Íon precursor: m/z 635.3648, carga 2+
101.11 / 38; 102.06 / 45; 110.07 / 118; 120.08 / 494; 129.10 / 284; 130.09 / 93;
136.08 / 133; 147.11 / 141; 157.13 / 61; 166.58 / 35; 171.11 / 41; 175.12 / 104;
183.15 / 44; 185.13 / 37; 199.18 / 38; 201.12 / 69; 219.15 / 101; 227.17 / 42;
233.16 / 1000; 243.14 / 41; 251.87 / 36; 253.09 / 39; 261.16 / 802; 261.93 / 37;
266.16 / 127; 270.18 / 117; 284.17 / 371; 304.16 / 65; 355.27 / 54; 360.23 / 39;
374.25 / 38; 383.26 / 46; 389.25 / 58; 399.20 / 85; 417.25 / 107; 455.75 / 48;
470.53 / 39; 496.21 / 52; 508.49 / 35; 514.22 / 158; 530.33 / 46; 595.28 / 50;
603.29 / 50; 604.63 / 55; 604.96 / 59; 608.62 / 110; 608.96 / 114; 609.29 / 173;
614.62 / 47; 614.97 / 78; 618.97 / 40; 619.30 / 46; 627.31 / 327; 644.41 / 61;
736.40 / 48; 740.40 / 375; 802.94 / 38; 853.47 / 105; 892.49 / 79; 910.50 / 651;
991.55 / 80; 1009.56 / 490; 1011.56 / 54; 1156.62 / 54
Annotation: 147.11 = y1; 284.17 = y2; 399.20 = y3; 514.22 = y4; 627.31 = y5; 740.40 = y6; 853.47 = y7; 910.50 = y8; 455.75 = y8 2+; 1009.56 = y9; 1156.62 = y10; 261.16 = b2; 360.23 = b3; 417.25 = b4; 530.33 = b5; 129.10 = y1-H2O; 130.09 = y1-NH3; 266.16 = y2-H2O; 496.21 = y4-H2O; 609.29 = y5-H2O; 892.49 = y8-H2O; 991.55 = y9-H2O; 233.16 = a2; 389.25 = a4; 171.11 = int GL; 199.18 = int LI-CO; 227.17 = int LI; 253.09 = int DH; 270.18 = int VGL; 304.16 = int FVG; 383.26 = int VGLI; 101.11 = K immonium; 110.07 = H immonium; 120.08 = F immonium
Best hit: IFVGLIIDDHK, probability 99%
Modified residues: none; Chemical formula: C60H96N14O16; Intensity explained: 79%; Cleavages seen: 10 of 10; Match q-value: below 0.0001; From protein: Catabolic enzyme (BATR1942_02990, A0ABM5LUX2); Protein's organism: Bacillus atrophaeus; Observed mass: 1268.715 Da; Residues the ladder does not order: none

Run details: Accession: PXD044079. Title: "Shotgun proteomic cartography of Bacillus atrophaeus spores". Sample from Bacillus atrophaeus ATCC 9372. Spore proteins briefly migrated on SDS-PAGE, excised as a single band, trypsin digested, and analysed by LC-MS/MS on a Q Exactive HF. Recorded for this sample: strain: ATCC 9372; material: spores; extract: SDS-PAGE single band, trypsin digest. Protein cleavage by trypsin. These spectra were measured on Q Exactive HF.